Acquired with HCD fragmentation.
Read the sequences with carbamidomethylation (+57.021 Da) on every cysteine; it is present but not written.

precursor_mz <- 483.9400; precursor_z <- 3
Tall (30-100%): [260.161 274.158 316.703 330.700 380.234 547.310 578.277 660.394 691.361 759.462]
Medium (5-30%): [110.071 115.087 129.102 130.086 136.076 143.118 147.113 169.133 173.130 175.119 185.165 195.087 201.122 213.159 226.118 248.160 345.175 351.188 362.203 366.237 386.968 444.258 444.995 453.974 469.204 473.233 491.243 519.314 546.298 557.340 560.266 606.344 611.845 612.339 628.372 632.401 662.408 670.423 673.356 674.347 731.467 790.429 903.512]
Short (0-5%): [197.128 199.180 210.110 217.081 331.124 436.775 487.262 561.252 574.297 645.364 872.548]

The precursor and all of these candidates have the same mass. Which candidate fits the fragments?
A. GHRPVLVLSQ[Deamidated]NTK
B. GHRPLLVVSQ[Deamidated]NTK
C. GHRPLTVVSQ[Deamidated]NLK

A

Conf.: 0.85
Labelled peaks: imm(H) (110.07), y1-H2O (129.10), y1-NH3 (130.09), y1 (147.11), int. PV-CO (169.13), int. LS-CO (173.13), int. VL-CO (185.17), b2 (195.09), int. PV (197.13), int. LS (201.12), int. VL (213.16), int. SQ[Deamidated] (217.08), y2 (248.16), b5²⁺ (274.16), b6²⁺ (330.70), int. SQ[Deamidated]N (331.12), y3-NH3 (345.18), b3 (351.19), y3 (362.20), b7²⁺ (380.23), b8²⁺ (436.78), y4-H2O (473.23), y4 (491.24), a5 (519.31), b5 (547.31), y5-H2O (560.27), y5-NH3 (561.25), y5 (578.28), y11²⁺ (628.37), a6 (632.40), b6 (660.39), y6-H2O (673.36), y6 (691.36), a7 (731.47), b7 (759.46), y7 (790.43), b8 (872.55), y8 (903.51)